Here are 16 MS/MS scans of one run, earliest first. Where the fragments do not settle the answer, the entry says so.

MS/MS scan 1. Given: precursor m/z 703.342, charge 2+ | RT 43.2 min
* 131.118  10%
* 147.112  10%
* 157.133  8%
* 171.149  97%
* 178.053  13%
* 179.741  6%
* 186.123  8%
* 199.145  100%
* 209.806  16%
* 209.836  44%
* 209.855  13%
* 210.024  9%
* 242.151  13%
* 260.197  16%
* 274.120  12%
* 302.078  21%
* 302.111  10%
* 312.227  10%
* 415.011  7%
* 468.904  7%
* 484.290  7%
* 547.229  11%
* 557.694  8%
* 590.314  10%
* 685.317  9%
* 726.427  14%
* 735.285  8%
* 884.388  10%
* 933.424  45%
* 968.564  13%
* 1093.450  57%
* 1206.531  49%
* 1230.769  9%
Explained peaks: 147.112 = y1, 171.149 = a2, 199.145 = b2, 260.197 = y2, 274.120 = internal-IC[Carbamidomethyl], 312.227 = b3, 547.229 = y9++, 590.314 = y5, 884.388 = b8-H2O, 933.424 = y8, 1093.450 = y9, 1206.531 = y10
Sequences that fit:
- VVIC[Carbamidomethyl]DNNSENIK as its M+1 isotope (prob. 99%)
Molecular formula: C57H97N17O22S; Share of listed intensity explained: 63%; Protein's organism: Liquorilactobacillus hordei; Neutral mass: 1404.669 Da (M+1 peak); Residues whose order the peaks leave open: D5-N7, S8-N10

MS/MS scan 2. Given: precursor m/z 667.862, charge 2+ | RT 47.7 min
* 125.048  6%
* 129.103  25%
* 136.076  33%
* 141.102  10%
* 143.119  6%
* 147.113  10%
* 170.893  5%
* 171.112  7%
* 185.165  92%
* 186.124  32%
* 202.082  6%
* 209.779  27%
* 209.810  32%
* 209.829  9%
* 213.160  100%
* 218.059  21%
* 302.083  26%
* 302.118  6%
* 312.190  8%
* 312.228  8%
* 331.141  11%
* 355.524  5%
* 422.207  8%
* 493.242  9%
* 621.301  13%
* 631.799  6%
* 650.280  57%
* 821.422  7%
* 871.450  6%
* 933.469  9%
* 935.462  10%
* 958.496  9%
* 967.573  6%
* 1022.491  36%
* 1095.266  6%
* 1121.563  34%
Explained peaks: 129.103 = y1-H2O, 147.113 = y1, 185.165 = a2, 202.082 = internal-SN, 213.160 = b2, 312.228 = b3, 422.207 = y3, 493.242 = y4, 621.301 = y5, 821.422 = y7, 935.462 = y8, 958.496 = y9-CH4SO, 1022.491 = y9, 1121.563 = y10
Sequences that fit:
- LVVSNSLQAM[Oxidation]QK as its M+1 isotope (prob. 99%)
Molecular formula: C56H100N16O19S; Share of listed intensity explained: 52%; Protein's organism: Liquorilactobacillus hordei; Neutral mass: 1333.709 Da (M+1 peak); Residues whose order the peaks leave open: L1-V2, S6-L7, M10-Q11

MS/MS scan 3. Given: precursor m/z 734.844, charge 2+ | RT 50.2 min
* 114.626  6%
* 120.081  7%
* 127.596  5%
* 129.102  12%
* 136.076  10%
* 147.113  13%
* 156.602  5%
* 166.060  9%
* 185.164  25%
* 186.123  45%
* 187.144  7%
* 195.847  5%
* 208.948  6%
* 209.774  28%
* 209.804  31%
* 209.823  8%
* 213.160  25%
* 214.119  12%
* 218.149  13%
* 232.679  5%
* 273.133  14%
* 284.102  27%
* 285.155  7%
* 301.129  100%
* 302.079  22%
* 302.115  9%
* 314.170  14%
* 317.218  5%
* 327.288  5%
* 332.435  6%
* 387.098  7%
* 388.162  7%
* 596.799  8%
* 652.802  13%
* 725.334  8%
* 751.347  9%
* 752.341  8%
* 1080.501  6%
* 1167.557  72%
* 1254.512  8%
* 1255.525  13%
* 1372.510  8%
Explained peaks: 129.102 = y1-H2O, 136.076 = imm Y, 147.113 = y1, 218.149 = y2, 273.133 = a2, 285.155 = internal-NVA, 301.129 = b2, 317.218 = y3, 388.162 = b3, 652.802 = y11++, 725.334 = precursor-H2O++, 1080.501 = y9, 1167.557 = y10
Sequences that fit:
- YHSDEYLENVAK as its M+1 isotope (prob. 99%)
Molecular formula: C65H94N16O23; Share of listed intensity explained: 43%; Protein's organism: Liquorilactobacillus hordei; Neutral mass: 1467.673 Da (M+1 peak); Residues whose order the peaks leave open: D4-N9

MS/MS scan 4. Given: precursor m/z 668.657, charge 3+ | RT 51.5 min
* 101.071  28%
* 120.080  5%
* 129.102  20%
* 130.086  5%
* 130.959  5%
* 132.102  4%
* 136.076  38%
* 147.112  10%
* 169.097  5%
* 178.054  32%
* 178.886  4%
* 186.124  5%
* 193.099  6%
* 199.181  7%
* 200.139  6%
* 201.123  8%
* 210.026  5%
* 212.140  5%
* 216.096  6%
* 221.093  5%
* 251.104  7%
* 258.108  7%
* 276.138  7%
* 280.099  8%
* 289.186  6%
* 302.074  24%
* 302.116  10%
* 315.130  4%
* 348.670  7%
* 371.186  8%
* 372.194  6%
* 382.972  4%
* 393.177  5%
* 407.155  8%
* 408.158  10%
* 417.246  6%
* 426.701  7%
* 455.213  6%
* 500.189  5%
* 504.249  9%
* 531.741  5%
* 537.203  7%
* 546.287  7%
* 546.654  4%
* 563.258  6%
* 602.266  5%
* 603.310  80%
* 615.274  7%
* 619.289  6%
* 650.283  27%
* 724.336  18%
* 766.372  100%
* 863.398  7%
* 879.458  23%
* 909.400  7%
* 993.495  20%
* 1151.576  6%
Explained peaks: 101.071 = imm Q, 129.102 = y1-H2O, 130.086 = y1-NH3, 136.076 = imm Y, 147.112 = y1, 193.099 = internal-GY-CO, 200.139 = y2-H2O, 201.123 = y2-NH3, 212.140 = b2-CH4SO, 216.096 = internal-TN, 221.093 = internal-GY, 258.108 = internal-EQ, 276.138 = b2, 289.186 = y3, 315.130 = internal-GEQ, 372.194 = b3-NH3, 417.246 = y4, 426.701 = b7++, 455.213 = b8++, 504.249 = b4, 546.287 = y5, 603.310 = y6, 619.289 = b11++, 724.336 = b6, 766.372 = y7, 879.458 = y8, 909.400 = b8, 993.495 = y9, 1151.576 = y11
Sequences that fit:
- M[Oxidation]KIDGYQGTNIYGEQAAK as its M+1 isotope (prob. 99%)
Molecular formula: C86H135N23O30S; Share of listed intensity explained: 66%; Protein's organism: Liquorilactobacillus hordei; Neutral mass: 2002.949 Da (M+1 peak); Residues whose order the peaks leave open: M1-K2, I3-D4, G5-Y6

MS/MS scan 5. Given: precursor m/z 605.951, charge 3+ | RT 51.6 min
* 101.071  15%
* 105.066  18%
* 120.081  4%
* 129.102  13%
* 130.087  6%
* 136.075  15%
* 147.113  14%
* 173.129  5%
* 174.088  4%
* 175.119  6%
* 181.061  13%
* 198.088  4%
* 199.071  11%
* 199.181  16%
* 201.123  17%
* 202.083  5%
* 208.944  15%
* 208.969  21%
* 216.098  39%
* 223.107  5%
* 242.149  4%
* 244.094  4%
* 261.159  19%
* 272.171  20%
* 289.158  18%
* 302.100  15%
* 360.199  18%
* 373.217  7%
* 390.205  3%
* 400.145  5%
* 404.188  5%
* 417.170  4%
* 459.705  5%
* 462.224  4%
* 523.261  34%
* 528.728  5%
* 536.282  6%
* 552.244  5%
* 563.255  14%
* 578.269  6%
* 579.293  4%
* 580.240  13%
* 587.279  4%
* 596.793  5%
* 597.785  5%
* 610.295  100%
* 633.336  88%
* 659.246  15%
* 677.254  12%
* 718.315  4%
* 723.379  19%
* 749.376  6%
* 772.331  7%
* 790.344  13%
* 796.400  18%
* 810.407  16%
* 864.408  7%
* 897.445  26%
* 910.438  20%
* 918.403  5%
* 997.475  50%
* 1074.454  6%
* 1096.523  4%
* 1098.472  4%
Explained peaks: 101.071 = imm Q, 136.075 = imm Y, 175.119 = y1, 289.158 = y3, 360.199 = y4, 459.705 = b7++, 523.261 = y5, 610.295 = y6, 659.246 = b5-H2O, 677.254 = b5, 723.379 = y7, 772.331 = b6-H2O, 790.344 = b6, 810.407 = y8, 897.445 = y9, 918.403 = b7, 1074.454 = b9-H2O
Sequences that fit:
- EM[Oxidation]REDLQSSISYAGGR as its M+1 isotope (prob. 99%)
Molecular formula: C73H119N23O29S; Share of listed intensity explained: 37%; Protein's organism: Liquorilactobacillus hordei; Neutral mass: 1814.831 Da (M+1 peak); Residues whose order the peaks leave open: E1-D5

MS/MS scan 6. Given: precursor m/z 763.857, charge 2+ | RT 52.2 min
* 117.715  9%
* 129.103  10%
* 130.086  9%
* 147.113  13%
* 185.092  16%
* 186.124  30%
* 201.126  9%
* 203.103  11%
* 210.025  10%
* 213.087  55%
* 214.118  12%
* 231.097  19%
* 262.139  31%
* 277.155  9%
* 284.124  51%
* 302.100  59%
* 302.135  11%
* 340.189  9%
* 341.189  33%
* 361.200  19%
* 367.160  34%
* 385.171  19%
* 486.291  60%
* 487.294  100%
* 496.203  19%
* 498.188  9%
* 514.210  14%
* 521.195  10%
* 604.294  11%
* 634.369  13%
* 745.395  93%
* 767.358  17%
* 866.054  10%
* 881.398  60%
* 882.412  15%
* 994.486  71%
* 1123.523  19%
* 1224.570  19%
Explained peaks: 129.103 = y1-H2O, 130.086 = y1-NH3, 147.113 = y1, 203.103 = a2, 213.087 = b2-H2O, 231.097 = b2, 262.139 = y2, 284.124 = b3-H2O, 302.135 = b3, 385.171 = b4-H2O, 514.210 = b5-H2O, 521.195 = internal-NYDQ, 604.294 = y5, 767.358 = y6, 881.398 = y7, 994.486 = y8, 1123.523 = y9, 1224.570 = y10
Sequences that fit:
- ETATELNYDQVDK as its M+1 isotope (prob. 99%)
Molecular formula: C64H100N16O27; Share of listed intensity explained: 44%; Neutral mass: 1525.699 Da (M+1 peak); Residues whose order the peaks leave open: E1-T2, D9-V11

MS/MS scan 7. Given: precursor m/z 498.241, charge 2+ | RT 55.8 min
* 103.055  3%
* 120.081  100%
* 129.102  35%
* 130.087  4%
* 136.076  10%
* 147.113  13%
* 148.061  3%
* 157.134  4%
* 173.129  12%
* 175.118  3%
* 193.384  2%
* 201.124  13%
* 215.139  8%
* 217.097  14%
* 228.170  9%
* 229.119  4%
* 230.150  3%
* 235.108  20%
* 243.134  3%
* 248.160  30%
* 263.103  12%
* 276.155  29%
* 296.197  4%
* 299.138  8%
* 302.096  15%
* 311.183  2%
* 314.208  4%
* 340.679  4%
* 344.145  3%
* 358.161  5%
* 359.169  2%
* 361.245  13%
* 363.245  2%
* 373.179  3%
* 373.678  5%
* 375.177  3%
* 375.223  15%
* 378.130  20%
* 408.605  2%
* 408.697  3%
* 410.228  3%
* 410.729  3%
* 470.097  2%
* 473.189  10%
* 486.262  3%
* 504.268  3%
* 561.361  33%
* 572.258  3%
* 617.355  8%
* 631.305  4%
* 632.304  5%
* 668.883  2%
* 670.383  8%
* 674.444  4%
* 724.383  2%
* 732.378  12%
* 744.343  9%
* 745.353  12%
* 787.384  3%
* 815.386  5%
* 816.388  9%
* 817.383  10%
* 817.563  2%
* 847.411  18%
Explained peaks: 120.081 = imm F, 148.061 = y1, 235.108 = a2, 263.103 = b2, 276.155 = y2, 344.145 = internal-DDL, 358.161 = internal-DLE, 375.223 = y3, 378.130 = b3, 473.189 = internal-DDLE, 486.262 = y4-H2O, 504.268 = y4, 617.355 = y5, 732.378 = y6, 847.411 = b7
Sequences that fit:
- FDDLEVKE as its M+1 isotope (prob. 99%)
Molecular formula: C44H67N9O17; Share of listed intensity explained: 42%; Protein's organism: Liquorilactobacillus hordei; Neutral mass: 994.467 Da (M+1 peak); Residues whose order the peaks leave open: F1-D2

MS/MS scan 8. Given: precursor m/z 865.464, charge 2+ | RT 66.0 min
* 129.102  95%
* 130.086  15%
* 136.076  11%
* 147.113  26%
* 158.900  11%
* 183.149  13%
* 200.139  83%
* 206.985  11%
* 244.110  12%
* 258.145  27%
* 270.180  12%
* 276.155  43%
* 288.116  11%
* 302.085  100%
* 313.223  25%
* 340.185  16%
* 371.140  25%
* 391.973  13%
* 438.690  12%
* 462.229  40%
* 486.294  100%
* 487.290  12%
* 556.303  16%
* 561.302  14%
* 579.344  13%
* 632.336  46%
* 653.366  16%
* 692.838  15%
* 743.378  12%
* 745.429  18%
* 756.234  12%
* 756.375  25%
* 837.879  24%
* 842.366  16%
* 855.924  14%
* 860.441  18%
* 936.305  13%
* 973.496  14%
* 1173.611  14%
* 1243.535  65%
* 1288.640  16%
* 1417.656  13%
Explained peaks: 129.102 = y1-H2O, 130.086 = y1-NH3, 147.113 = y1, 200.139 = b2, 313.223 = b3, 462.229 = y4, 556.303 = b5, 561.302 = y5, 632.336 = y6, 745.429 = y7, 756.375 = b7, 860.441 = y8, 1173.611 = y11, 1288.640 = y12
Sequences that fit:
- AKIQDEAIDIAVNNSK as its M+1 isotope (prob. 99%)
Molecular formula: C73H125N21O27; Share of listed intensity explained: 41%; Protein's organism: Liquorilactobacillus hordei; Neutral mass: 1728.913 Da (M+1 peak); Residues whose order the peaks leave open: A1-K2, E6-A7, N13-S15

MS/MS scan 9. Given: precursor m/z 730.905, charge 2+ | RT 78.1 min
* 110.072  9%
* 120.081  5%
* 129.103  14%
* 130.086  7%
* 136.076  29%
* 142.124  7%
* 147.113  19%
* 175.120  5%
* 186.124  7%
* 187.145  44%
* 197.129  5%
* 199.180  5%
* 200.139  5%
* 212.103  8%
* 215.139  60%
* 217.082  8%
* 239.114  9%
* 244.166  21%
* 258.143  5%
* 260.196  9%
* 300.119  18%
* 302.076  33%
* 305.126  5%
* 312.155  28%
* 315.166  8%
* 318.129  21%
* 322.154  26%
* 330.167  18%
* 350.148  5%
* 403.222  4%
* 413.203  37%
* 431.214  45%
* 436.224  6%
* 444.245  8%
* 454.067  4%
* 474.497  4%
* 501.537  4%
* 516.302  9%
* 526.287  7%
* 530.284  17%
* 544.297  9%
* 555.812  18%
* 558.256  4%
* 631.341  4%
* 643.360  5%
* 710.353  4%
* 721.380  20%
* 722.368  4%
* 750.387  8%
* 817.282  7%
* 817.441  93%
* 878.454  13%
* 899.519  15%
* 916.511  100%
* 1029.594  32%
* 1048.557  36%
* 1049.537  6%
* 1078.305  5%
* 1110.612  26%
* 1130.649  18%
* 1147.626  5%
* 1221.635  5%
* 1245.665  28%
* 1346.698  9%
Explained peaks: 129.103 = y1-H2O, 130.086 = y1-NH3, 147.113 = y1, 187.145 = a2, 197.129 = b2-H2O, 215.139 = b2, 217.082 = internal-TD, 260.196 = y2, 300.119 = internal-TDT-H2O, 312.155 = b3-H2O, 318.129 = internal-TDT, 330.167 = b3, 403.222 = a4, 413.203 = b4-H2O, 431.214 = b4, 516.302 = a5, 526.287 = b5-H2O, 544.297 = b5, 643.360 = b6, 817.441 = y7, 916.511 = y8, 1029.594 = y9, 1130.649 = y10, 1245.665 = y11
Sequences that fit:
- ITDTLVSNENLLK as its M+1 isotope (prob. 99%)
Molecular formula: C63H110N16O23; Share of listed intensity explained: 60%; Protein's organism: Liquorilactobacillus hordei; Neutral mass: 1459.795 Da (M+1 peak); Residues whose order the peaks leave open: I1-T2, S7-L11

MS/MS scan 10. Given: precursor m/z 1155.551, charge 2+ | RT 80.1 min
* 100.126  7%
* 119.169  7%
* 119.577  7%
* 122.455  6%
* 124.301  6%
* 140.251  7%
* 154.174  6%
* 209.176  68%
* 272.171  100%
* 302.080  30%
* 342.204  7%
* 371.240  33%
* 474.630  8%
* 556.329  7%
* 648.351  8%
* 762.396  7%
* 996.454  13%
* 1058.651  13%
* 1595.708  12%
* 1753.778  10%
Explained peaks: 272.171 = y2, 342.204 = b3, 371.240 = y3, 556.329 = b5, 648.351 = y5, 762.396 = y6, 996.454 = y8, 1595.708 = y14, 1753.778 = y16
Sequences that fit:
- VLETLSAGGANNWSM[Oxidation]NNYVPR as its M+1 isotope (prob. 90%)
Molecular formula: C99H153N29O33S; Share of listed intensity explained: 54%; Protein's organism: Liquorilactobacillus hordei; Neutral mass: 2309.087 Da (M+1 peak); Residues whose order the peaks leave open: V1-E3, T4-L5, S6-A7, G8-W13, S14-M15, N17-Y18, P20-R21

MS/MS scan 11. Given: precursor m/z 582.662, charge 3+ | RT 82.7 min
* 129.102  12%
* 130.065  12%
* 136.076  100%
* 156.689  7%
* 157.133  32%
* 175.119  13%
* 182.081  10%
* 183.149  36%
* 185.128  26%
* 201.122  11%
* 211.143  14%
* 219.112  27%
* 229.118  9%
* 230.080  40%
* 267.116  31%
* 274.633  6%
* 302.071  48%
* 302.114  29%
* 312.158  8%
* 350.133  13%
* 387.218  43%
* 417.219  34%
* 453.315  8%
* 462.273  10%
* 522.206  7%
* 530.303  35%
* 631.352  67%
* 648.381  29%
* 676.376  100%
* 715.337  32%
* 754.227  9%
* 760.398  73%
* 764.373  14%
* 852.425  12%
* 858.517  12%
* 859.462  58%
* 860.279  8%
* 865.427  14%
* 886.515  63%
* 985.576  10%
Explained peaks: 136.076 = imm Y, 175.119 = y1, 183.149 = internal-PI-CO, 201.122 = internal-IS, 211.143 = internal-PI, 229.118 = internal-VE, 387.218 = b7++, 417.219 = y3, 530.303 = y4, 631.352 = y5, 648.381 = a6, 676.376 = b6, 760.398 = y6, 858.517 = a8, 859.462 = y7, 886.515 = b8, 985.576 = b9
Sequences that fit:
- YRISGVPIVETLQNR as its M+1 isotope (prob. 99%)
Molecular formula: C77H129N23O23; Share of listed intensity explained: 63%; Protein's organism: Liquorilactobacillus hordei; Neutral mass: 1744.964 Da (M+1 peak); Residues whose order the peaks leave open: Y1-V6, Q13-N14

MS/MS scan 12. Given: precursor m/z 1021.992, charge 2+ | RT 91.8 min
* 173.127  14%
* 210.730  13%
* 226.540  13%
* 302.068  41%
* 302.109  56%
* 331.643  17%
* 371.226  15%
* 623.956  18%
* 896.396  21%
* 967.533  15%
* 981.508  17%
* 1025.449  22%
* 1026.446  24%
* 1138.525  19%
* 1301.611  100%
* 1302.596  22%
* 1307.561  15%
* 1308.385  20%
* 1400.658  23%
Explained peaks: 896.396 = y8, 1025.449 = y9, 1026.446 = y9 iso1, 1138.525 = y10, 1301.611 = y11, 1400.658 = y12
Sequences that fit:
- IDNPTTVYLEGSLDEYGR as its M+1 isotope (prob. 90%)
Molecular formula: C89H136N22O33; Share of listed intensity explained: 43%; Protein's organism: Liquorilactobacillus hordei; Neutral mass: 2041.969 Da (M+1 peak); Residues whose order the peaks leave open: I1-T6, G11-R18

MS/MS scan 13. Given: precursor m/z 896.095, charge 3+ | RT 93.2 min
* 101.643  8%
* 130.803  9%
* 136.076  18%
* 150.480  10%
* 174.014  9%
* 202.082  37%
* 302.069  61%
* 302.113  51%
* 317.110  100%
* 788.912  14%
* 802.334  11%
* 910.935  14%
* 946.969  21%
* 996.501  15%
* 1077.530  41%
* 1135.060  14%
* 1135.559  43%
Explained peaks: 136.076 = imm Y, 202.082 = b2, 317.110 = b3, 788.912 = y13++, 910.935 = y15++, 1077.530 = y18++, 1135.060 = y19++, 1135.559 = y19++ iso1
Sequences that fit:
- SNDVDYVAEDLRSPC[Carbamidomethyl]TQEIAVFR as its M+2 isotope (prob. 90%)
Molecular formula: C114H178N32O41S; Share of listed intensity explained: 59%; Protein's organism: Liquorilactobacillus nagelii; Neutral mass: 2685.263 Da (M+2 peak); Residues whose order the peaks leave open: S1-N2, Y6-A8, E9-D10, L11-R23

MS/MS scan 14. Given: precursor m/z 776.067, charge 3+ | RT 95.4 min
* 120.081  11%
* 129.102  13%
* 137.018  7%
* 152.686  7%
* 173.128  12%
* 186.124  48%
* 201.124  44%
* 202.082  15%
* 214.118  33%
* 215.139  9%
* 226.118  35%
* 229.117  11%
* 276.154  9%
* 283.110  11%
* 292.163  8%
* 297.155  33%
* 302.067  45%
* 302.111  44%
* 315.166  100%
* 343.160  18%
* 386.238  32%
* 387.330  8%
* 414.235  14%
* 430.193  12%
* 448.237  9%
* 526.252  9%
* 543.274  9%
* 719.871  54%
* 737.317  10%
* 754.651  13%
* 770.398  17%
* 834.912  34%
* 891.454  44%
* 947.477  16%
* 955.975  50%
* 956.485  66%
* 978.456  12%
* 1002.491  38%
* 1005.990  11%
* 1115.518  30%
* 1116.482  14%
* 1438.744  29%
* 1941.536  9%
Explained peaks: 129.102 = y1-H2O, 173.128 = a2, 186.124 = internal-NV-CO, 201.124 = b2, 202.082 = internal-SN, 214.118 = internal-NV, 229.117 = internal-VE, 276.154 = y2, 297.155 = b3-H2O, 315.166 = b3, 343.160 = internal-NVE, 386.238 = a4, 414.235 = b4, 430.193 = internal-SNVE, 448.237 = y4, 526.252 = b5-NH3, 543.274 = b5, 719.871 = y12++, 737.317 = y6, 770.398 = y13++, 834.912 = y14++, 891.454 = y15++, 947.477 = y16-NH3++, 955.975 = y16++, 956.485 = y16++ iso1, 978.456 = y8, 1115.518 = y9, 1438.744 = y12
Sequences that fit:
- LSNVEIETPLLHQLC[Carbamidomethyl]ETAEK as its M+2 isotope (prob. 99%)
Molecular formula: C100H166N26O35S; Share of listed intensity explained: 74%; Protein's organism: Liquorilactobacillus hordei; Neutral mass: 2325.179 Da (M+2 peak); Residues whose order the peaks leave open: L1-S2, P9-L11, Q13-L14, C15-E16, T17-A18, E19-K20

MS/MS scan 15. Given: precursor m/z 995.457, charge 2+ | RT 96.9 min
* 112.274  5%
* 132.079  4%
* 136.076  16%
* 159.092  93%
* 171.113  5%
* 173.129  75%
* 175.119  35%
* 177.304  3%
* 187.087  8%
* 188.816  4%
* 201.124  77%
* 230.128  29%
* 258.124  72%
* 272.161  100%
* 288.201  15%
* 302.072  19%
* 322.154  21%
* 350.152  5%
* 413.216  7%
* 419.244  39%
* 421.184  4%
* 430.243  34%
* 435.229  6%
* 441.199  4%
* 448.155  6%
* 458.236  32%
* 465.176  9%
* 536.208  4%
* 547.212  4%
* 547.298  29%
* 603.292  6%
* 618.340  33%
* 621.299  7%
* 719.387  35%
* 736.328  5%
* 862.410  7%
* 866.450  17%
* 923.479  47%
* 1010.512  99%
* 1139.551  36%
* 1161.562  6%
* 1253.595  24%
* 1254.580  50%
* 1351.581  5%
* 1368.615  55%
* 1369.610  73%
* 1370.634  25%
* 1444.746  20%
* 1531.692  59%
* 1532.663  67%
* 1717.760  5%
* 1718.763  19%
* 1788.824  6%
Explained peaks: 136.076 = imm Y, 159.092 = imm W, 171.113 = internal-VA, 173.129 = a2, 175.119 = y1, 201.124 = b2, 230.128 = internal-AW-CO, 258.124 = internal-AW, 272.161 = b3, 288.201 = y2, 322.154 = internal-WY-CO, 350.152 = internal-WY, 419.244 = y3, 421.184 = internal-AWY, 430.243 = a4, 458.236 = b4, 465.176 = internal-WYD, 547.298 = y4, 603.292 = b5-H2O, 618.340 = y5, 621.299 = b5, 719.387 = y6, 736.328 = b6, 866.450 = y7, 923.479 = y8, 1010.512 = y9, 1139.551 = y10, 1254.580 = y11, 1351.581 = y12-H2O, 1369.610 = y12, 1532.663 = y13, 1718.763 = y14
Sequences that fit:
- TVAWYDN[Deamidated]ESGFTAQMIR (prob. 90%)
- TVAWYDNESGFTAQMIR as its M+1 isotope (prob. 10%)
The extra dalton could be deamidation or an isotope peak.
Molecular formula: C88H128N22O29S; Share of listed intensity explained: 81%; Neutral mass: 1988.899 Da; Residues whose order the peaks leave open: T1-V2

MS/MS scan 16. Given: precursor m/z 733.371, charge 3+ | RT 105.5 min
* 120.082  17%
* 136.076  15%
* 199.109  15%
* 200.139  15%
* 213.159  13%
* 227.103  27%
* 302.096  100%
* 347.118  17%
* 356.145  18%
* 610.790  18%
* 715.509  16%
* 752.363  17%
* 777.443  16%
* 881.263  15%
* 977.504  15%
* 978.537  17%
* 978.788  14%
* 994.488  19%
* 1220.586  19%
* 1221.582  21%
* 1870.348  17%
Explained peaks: 136.076 = imm Y, 356.145 = internal-EPE, 610.790 = y10++, 752.363 = y6, 777.443 = b7, 977.504 = b9, 994.488 = y8, 1220.586 = y10, 1221.582 = y10 iso1
Sequences that fit:
- VHGLAWIAEPEEIADEVYR as its M+1 isotope (prob. 60%)
Neutral mass: 2197.091 Da (M+1 peak)

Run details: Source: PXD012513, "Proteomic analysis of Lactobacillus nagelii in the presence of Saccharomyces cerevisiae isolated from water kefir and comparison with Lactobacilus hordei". Sample details: organism: Liquorilactobacillus hordei; strain: TMW 1.1822; material: whole culture cells; treatment: none (single culture); time: 10 hour; medium: water kefir medium. Enzyme used for proteolysis: trypsin. Note that the data were acquired on Q Exactive HF with HCD fragmentation.